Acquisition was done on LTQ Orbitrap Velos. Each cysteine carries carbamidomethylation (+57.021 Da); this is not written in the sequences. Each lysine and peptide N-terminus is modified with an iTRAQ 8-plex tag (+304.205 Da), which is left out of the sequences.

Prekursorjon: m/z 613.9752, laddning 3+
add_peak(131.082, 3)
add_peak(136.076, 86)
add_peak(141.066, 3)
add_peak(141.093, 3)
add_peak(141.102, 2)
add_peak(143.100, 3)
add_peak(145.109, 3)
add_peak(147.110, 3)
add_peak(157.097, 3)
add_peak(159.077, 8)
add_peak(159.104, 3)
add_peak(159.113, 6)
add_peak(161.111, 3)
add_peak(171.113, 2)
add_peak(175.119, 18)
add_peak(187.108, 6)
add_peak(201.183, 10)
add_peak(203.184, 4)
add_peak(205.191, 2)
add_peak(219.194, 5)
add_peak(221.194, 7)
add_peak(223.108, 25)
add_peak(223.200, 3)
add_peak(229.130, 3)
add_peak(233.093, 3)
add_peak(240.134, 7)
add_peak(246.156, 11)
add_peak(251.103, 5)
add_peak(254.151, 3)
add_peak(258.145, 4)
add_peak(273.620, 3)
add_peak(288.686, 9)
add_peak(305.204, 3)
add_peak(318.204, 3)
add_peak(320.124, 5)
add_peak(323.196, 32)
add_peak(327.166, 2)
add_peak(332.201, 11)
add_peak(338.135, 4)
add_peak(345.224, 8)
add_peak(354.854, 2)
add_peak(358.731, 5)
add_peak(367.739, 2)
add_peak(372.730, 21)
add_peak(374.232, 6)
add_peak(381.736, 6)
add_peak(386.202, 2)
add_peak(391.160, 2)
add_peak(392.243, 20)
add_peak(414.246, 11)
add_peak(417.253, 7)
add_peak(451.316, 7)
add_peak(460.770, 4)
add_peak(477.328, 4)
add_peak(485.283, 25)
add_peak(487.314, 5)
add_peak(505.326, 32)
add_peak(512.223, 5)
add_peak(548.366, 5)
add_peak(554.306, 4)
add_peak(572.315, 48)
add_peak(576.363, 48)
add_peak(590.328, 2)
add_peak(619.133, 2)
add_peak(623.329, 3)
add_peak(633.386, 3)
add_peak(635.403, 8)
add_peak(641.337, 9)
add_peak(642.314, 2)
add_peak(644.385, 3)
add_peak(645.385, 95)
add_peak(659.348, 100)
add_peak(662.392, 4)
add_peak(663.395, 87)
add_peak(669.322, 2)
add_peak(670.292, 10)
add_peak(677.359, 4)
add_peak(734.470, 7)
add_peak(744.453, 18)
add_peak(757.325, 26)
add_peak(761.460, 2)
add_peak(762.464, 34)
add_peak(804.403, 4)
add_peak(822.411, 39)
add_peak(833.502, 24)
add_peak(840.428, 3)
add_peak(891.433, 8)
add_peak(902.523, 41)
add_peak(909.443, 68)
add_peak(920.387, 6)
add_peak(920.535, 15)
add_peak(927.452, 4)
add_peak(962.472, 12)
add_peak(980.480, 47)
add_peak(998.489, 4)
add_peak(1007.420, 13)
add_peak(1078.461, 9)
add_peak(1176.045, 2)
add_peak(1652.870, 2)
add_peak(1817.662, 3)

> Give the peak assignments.
y7-H3PO4 = 659.348; b4-H2O = 645.385; b4 = 663.395; imm. Y = 136.076; y9-H3PO4 = 909.443; y6-H3PO4 = 572.315; b3 = 576.363; y10-H3PO4 = 980.480; b7-H2O = 902.523; y8-H3PO4 = 822.411; b5 = 762.464; b2 = 505.326; y7 = 757.325; internal SY-CO = 223.108; y5-H3PO4 = 485.283; b6 = 833.502; b1 = 392.243; b5-H2O = 744.453; y1 = 175.119; b7 = 920.535; y9 = 1007.420; y2 = 246.156; y4-H3PO4 = 414.246; y6 = 670.292; y10 = 1078.461; internal AS = 159.077; y3 = 345.224; a4 = 635.403; internal ASV-H2O = 240.134; a5 = 734.470; internal SV = 187.108; y8 = 920.387; internal SV-CO = 159.113; y4 = 512.223; internal SY = 251.103; a3 = 548.366; b2-H2O = 487.314; internal SYS-H2O = 320.124; internal SYS = 338.135; internal ASV = 258.145; internal AS-H2O = 141.066; internal AS-CO = 131.082; y2-NH3 = 229.130; internal SY-H2O = 233.093; internal VA = 171.113

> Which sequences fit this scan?
SLASVASYSSAS[Phospho]VAR
Match probability: 0.99